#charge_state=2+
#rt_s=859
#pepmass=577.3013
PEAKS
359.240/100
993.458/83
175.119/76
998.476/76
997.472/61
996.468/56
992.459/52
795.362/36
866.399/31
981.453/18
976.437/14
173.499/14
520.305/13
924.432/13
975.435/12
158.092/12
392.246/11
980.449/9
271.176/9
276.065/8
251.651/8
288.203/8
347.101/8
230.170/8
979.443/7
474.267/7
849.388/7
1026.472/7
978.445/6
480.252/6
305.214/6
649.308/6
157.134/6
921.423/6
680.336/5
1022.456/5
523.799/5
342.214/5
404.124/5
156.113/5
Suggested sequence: (+304.21)-SQC(+57.02)DAIR, 0.99
Elemental formula: C40[13C]7H81N13[15N]2O16S; Measured neutral mass: 1152.588 Da
Fragment matches: 359.240 [y3]; 175.119 [y1]; 795.362 [b4]; 866.399 [b5]; 520.305 [b2]; 158.092 [y1-NH3]; 392.246 [b1]; 271.176 [y2-NH3]; 288.203 [y2]; 347.101 [internal C(+57.02)DA]; 474.267 [y4]; 305.214 [cleaved tag]; 680.336 [b3]; 342.214 [y3-NH3]; 404.124 [internal QC(+57.02)D]

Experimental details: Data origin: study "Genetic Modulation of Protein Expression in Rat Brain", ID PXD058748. The analysed material came from Rattus norvegicus. Sample details: material: whole brain. For digestion, trypsin was used. Spectra were acquired by HCD fragmentation; the instrument was Orbitrap Fusion.